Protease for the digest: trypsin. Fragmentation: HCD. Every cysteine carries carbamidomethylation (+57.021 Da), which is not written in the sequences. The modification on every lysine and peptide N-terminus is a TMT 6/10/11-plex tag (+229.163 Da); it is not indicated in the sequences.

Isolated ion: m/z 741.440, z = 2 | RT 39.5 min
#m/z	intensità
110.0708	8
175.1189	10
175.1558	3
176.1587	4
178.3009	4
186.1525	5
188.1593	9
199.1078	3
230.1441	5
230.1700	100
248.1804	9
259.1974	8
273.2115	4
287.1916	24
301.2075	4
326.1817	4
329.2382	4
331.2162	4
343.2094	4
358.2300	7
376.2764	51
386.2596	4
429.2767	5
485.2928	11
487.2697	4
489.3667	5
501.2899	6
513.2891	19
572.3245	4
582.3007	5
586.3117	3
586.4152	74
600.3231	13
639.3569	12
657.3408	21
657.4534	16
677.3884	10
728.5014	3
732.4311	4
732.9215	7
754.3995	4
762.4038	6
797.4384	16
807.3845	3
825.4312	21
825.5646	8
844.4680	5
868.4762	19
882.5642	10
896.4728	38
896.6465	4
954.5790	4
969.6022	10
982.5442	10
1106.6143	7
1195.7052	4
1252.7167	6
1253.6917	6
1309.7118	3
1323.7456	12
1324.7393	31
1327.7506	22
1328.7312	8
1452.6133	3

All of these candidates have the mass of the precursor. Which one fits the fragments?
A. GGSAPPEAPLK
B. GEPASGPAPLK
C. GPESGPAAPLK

Answer C: GPESGPAAPLK.

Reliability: high
Identified fragments: 230.1700 is cleaved tag, 259.1974 is a1, 287.1916 is b1, 376.2764 is y1, 485.2928 is y8²⁺, 489.3667 is y2, 513.2891 is b3, 572.3245 is a4, 582.3007 is b4-H2O, 586.4152 is y3, 600.3231 is b4, 657.3408 is b5, 657.4534 is y4, 728.5014 is y5, 732.4311 is prec-H2O²⁺, 732.9215 is prec-NH3²⁺, 754.3995 is b6, 797.4384 is a7, 825.4312 is b7, 868.4762 is a8, 882.5642 is y7, 896.4728 is b8, 969.6022 is y8, 1106.6143 is b10, 1195.7052 is y10